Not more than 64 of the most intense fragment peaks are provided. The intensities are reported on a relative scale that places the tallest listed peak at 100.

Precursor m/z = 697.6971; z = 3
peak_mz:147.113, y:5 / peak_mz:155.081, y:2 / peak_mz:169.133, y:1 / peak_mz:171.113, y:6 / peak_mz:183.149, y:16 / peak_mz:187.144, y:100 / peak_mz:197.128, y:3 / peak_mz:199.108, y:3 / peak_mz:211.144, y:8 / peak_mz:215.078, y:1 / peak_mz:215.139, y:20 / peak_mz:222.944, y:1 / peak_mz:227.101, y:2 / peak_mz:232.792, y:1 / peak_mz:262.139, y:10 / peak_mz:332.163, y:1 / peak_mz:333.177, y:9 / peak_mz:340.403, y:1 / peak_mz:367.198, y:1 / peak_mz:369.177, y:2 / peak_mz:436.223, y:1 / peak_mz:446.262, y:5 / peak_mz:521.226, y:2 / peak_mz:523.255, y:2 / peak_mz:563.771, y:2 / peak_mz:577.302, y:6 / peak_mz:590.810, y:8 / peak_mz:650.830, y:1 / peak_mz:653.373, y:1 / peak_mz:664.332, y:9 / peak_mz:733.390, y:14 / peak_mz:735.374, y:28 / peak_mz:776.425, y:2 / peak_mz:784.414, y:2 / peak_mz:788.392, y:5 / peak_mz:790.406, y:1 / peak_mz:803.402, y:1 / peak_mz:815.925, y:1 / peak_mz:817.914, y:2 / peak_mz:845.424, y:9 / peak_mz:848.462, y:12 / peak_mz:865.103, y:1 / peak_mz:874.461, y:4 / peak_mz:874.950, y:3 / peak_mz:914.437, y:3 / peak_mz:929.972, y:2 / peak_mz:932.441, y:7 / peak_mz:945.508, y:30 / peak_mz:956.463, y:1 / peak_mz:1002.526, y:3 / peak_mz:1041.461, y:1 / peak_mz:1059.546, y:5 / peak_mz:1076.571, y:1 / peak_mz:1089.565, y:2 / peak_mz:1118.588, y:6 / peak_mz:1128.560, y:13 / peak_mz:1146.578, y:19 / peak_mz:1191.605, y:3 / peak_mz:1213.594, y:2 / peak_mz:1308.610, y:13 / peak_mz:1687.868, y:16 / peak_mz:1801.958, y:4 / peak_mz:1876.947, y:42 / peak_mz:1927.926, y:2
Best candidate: LPQVQSTTFSHLISEEFK
Est. probability: 0.90
Alternative assignments: none close
PTMs: none; Monoisotopic mass: 2090.0684 Da; Bond coverage: 5 of 17; Protein: histidine kinase (NVIE_021310, A0A060HLN9); Taxon: Nitrososphaera viennensis; Measured neutral mass: 2090.069 Da
Interpreted peaks:
147.113 → y1
183.149 → a2
211.144 → b2
653.373 → b6
1002.526 → b9
1089.565 → b10
1927.926 → b17-NH3

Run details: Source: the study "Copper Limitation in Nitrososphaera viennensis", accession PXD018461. The sample was sourced from Nitrososphaera viennensis EN76. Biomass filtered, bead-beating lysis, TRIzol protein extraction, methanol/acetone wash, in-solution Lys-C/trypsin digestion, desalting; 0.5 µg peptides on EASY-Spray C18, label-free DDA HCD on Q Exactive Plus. Conditions of this sample: strain: EN76; material: cells; treatment: copper limitation (TETA chelator); time: 13 days; extract: TRIzol protein extract. Proteins were subjected to digestion with trypsin. Which instrument? Q Exactive Plus. Fragment peaks have been charge-reduced to 1+ wherever their charge could be determined.